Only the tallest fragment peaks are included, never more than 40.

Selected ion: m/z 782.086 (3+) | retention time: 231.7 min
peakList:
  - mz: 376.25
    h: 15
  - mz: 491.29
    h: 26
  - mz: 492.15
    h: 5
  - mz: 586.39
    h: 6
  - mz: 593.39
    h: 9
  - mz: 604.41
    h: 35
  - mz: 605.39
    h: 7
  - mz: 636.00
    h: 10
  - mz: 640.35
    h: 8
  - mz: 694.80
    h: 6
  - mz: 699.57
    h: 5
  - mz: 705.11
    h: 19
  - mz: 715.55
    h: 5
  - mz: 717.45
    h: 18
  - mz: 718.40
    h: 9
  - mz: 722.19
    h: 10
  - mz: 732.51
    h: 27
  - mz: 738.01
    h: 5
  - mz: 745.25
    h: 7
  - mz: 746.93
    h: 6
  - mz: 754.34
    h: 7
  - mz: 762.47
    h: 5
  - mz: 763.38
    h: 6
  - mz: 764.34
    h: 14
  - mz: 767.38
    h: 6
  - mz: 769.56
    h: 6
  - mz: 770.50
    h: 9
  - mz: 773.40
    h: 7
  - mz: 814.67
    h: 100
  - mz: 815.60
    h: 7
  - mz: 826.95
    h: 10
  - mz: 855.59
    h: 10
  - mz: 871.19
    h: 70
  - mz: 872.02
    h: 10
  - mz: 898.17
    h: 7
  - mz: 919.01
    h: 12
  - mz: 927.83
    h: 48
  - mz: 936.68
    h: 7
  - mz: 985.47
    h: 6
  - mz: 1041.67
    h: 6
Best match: [+229.1629]-TYVPMTEDIYNAIIDK[+229.1629] (0.90)
Modified residues: a TMT 6/10/11-plex tag on the N-terminus and a TMT 6/10/11-plex tag on K16
Molecular formula: C101[13C]8H172N20[15N]2O32S
Calculated monoisotopic mass: 2343.2438 Da
Explained intensity: 64%
Cleavages seen: 8 of 15
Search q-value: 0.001
Precursor neutral mass: 2343.236 Da
Order taken from the database: T1-V3, P4-M5, T6-I9, N11-A12
Labelled peaks: 376.25 is y1; 491.29 is y2; 492.15 is y2+i; 586.39 is y3-H2O; 593.39 is b3; 604.41 is y3; 605.39 is y3+i; 640.35 is b9²⁺; 717.45 is y4; 718.40 is y4+i; 722.19 is b10²⁺; 762.47 is y11²⁺; 770.50 is y5-H2O; 814.67 is b12²⁺; 871.19 is b13²⁺; 927.83 is b14²⁺

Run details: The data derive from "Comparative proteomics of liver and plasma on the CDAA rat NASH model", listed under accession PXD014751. The sample was obtained from Rattus norvegicus. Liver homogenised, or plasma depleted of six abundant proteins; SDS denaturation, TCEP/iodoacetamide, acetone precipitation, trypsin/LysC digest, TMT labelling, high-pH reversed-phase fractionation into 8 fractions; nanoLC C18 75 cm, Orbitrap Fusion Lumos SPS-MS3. Sample conditions: strain: Han Wistar (RjHan:WI); time: 12 weeks on diet; diet: CDAA and CSAA animals mixed in one TMT plex. Protease for the digest: trypsin. MS/MS on Orbitrap Fusion Lumos, fragmentation by CID. Fragment m/z values are accurate only to about 0.5.